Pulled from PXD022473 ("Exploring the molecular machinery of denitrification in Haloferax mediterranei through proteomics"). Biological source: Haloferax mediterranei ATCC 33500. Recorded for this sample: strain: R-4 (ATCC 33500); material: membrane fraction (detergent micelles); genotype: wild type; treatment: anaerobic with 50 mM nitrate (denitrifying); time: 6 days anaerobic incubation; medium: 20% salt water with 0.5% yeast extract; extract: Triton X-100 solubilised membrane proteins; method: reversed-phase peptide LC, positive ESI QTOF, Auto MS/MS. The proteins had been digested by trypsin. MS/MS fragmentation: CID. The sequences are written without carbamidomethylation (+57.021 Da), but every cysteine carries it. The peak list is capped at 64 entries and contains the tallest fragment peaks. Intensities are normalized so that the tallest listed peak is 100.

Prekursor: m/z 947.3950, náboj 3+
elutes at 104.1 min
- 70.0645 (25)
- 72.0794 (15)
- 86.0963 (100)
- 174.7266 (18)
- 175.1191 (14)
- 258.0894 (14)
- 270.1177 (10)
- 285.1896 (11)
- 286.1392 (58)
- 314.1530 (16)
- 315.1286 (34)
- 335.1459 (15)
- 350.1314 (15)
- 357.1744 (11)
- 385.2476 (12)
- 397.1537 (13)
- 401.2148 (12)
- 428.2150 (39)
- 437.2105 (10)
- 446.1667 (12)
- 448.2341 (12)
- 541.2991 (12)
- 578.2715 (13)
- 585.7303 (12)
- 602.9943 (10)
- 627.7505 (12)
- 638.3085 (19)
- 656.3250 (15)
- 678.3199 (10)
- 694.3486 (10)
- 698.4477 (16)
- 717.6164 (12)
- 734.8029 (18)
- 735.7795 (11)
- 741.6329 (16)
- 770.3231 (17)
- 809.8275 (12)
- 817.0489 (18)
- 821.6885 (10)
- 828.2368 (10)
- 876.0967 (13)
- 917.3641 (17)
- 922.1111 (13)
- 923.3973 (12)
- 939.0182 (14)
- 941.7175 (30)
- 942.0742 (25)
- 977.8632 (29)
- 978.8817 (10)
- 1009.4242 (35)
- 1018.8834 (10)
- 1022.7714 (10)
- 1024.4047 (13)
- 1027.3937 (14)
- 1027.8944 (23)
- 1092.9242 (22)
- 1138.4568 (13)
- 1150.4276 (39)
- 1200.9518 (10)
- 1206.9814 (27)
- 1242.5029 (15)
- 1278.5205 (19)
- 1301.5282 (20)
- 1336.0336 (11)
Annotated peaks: 175.12 y1 +R | 335.15 y2 +C | 448.23 y3 +L | 678.32 y5 +TE | 1009.42 y8 +SED | 1138.46 y9 +E | 1301.53 y10 +Y | 809.83 y13²⁺ +MDA | 977.86 y16²⁺ +D[+21.9819]QA | 1027.39 y17²⁺ +V | 1092.92 y18²⁺ +M | 1150.43 y19²⁺ +D | 1206.98 y20²⁺ +L | 1242.50 y21²⁺ +A | 286.14 b3 +IGD | 357.17 b4 +A | 428.22 b5 +A | 541.30 b6 +L | 656.33 b7 +D | 735.78 y12-NH3²⁺ | 1018.88 y17-NH3²⁺ | 638.31 b7-H2O | 941.72 p-NH3³⁺ | 315.13 int GDAA | 350.13 int DAY | 446.17 int QAMD | 72.08 immonium V | 86.10 immonium L/I | 1027.89 y17²⁺ 13C
Likeliest peptide: IGDAALDMVDQAMDAYESEDTELCR + a sodium ion in place of a proton (+21.982 Da) (site open)
Confidence in the match: probable, 90%
Protein match: Phosphate-specific transport system accessory protein PhoU (phoU2, I3R763) | Taxon: Haloferax mediterranei